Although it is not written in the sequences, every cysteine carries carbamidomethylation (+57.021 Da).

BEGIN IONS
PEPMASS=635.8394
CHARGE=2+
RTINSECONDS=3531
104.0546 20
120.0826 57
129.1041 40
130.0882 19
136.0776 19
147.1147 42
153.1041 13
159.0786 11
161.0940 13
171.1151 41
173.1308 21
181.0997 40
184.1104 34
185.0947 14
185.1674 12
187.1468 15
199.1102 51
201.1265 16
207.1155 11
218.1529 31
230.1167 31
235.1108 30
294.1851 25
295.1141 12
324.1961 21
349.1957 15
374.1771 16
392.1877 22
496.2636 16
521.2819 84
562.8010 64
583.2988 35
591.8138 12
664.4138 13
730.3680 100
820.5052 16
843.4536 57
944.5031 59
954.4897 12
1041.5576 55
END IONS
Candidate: AGTPTIFSFMAK
Estimated confidence: 99%
Other possibilities: nothing close
Modifications: none
Chemical formula: C59H91N13O16S
Calculated mass: 1269.6427 Da
Intensity explained: 76%
Bond coverage: 9 of 11
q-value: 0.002
Source protein: 1-acyl-sn-glycerol-3-phosphate acyltransferase (RAK27_05735, A0AAW9JXD2)
Residues: 53-64
Organism: Carnobacterium maltaromaticum
Observed mass: 1269.664 Da
Fragment assignments: immonium M at 104.0546, immonium F at 120.0826, y1-H2O at 129.1041, y1-NH3 at 130.0882, y1 at 147.1147, internal GT at 159.0786, internal TP-CO at 171.1151, internal TP-H2O at 181.0997, internal TP at 199.1102, y2-NH3 at 201.1265, internal FS-CO at 207.1155, y2 at 218.1529, b3 at 230.1167, internal FS at 235.1108, y3 at 349.1957, y4 at 496.2636, y9²⁺ at 521.2819, y10-H2O²⁺ at 562.8010, y5 at 583.2988, y6 at 730.3680, y7 at 843.4536, y8 at 944.5031, y9 at 1041.5576

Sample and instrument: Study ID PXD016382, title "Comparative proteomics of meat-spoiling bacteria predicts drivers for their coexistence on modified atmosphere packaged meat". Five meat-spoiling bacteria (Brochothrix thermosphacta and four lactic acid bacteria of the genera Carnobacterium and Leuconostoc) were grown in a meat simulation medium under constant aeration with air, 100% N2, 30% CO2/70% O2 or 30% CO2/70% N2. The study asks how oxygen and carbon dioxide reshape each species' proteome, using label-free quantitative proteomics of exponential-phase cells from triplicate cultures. Recorded for this sample: material: bacterial cells; medium: meat simulation medium; time: exponential growth phase. Proteolysis: trypsin. Measured on Q Exactive HF-X (HCD).